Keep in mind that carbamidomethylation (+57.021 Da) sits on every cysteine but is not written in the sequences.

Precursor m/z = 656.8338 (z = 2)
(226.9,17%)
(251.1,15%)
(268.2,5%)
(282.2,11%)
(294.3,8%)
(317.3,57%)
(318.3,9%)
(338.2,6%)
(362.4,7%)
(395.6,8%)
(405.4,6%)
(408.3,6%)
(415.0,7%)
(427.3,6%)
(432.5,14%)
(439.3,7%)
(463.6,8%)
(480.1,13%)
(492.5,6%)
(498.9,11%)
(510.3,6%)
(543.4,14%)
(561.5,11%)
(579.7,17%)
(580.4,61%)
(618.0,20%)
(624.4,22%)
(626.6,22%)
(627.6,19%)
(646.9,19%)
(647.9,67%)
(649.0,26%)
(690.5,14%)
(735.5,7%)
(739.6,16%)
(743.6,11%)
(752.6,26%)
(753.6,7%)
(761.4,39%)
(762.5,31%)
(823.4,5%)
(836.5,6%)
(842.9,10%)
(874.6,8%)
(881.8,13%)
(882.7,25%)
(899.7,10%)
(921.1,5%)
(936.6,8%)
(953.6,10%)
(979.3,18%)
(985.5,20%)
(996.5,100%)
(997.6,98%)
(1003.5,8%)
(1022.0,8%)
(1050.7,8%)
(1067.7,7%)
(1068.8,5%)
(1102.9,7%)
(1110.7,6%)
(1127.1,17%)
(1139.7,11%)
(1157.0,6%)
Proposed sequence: (+26)-QRQLAEEDAAR (confidence 0.80); other (confidence 0.20)
Annotation: 294.3: b2-NH3 | 317.3: y3 | 432.5: y4 | 439.3: b3 | 498.9: b8^2+ | 543.4: y5-H2O | 561.5: y5 | 647.9: prec-H2O^2+ | 690.5: y6 | 735.5: b6-NH3 | 752.6: b6 | 753.6: b6 isotope | 761.4: y7 | 874.6: y8 | 985.5: y9-NH3 | 996.5: b8 | 1050.7: b9-NH3 | 1067.7: b9 | 1068.8: b9 isotope | 1110.7: a10

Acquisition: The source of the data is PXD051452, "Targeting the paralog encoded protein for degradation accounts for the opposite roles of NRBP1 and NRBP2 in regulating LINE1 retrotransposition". The sample under study is from Homo sapiens. Sample conditions: strain: MCF-7; material: cells; extract: immunoprecipitate, in-gel trypsin digest. Protein cleavage by trypsin. Expect fragment mass errors of up to 0.5 m/z.